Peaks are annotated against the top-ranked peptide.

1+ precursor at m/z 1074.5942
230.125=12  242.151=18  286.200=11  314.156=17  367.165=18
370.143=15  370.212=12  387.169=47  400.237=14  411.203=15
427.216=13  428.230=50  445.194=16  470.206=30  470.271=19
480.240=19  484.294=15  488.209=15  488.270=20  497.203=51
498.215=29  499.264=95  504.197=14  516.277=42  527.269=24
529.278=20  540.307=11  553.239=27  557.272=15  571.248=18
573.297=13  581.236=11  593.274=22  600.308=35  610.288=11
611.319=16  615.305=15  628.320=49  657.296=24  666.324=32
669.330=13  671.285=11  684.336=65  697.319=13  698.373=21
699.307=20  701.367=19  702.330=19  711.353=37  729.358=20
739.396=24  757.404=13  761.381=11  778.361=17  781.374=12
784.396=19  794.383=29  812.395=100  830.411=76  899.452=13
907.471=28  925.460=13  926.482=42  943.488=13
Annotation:
242.151  b2
428.230  b3
499.264  b4
628.320  b5
729.358  b6
830.411  b7
943.488  b8
711.353  b6-18
812.395  b7-18
400.237  a3
600.308  a5
701.367  a6
387.169  internal WAE
488.209  internal WAET
Proposed sequence: IQWAETTLI
Confidence: 0.99
Modified residues: none
Share of listed intensity explained: 37%
Bond coverage: 7 of 8
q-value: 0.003
Order not fixed by the main ion series: I1-Q2

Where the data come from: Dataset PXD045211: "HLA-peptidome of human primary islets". The analysed material came from Homo sapiens. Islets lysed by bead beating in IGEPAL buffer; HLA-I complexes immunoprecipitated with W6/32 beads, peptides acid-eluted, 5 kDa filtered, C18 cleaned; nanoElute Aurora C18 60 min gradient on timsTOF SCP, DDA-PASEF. Protease: none. Instrument of acquisition: timsTOF SCP.